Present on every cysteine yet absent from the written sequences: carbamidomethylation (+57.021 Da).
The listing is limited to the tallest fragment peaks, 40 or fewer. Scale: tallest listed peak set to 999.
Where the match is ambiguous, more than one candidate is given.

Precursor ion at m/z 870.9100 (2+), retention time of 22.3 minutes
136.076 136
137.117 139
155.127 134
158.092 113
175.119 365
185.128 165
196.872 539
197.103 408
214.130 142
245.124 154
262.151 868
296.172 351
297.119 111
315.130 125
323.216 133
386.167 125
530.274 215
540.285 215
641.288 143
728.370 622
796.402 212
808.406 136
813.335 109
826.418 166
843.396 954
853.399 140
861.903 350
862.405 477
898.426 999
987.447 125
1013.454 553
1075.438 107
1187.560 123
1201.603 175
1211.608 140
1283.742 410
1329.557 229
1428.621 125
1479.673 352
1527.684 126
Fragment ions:
898.426	y8
843.396	b8
262.151	y2
728.370	b7
1013.454	y9
862.405	precursor-17^2
197.103	b2-17
175.119	y1
1479.673	b14
296.172	b3-17
861.903	precursor-18^2
1329.557	y12
245.124	y2-17
641.288	y5
214.130	b2
136.076	immonium Y
1527.684	y14
1428.621	y13
987.447	b10
1187.560	b12
158.092	y1-17
Best hit: GRVVSNDDGSISYESR
Estimated confidence: firm, 99%
PTMs: none | Formula: C70H113N23O29 | Mass error: -1.2 ppm | Bond coverage: 10 of 15 | Taxon: Homo sapiens

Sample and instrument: The sample material stems from Homo sapiens. Recorded for this sample: strain: HEK293; material: cells; extract: total proteome; method: SILAC labelling; fraction: 12. The peptides come from proteins digested with trypsin. Frag. method: HCD.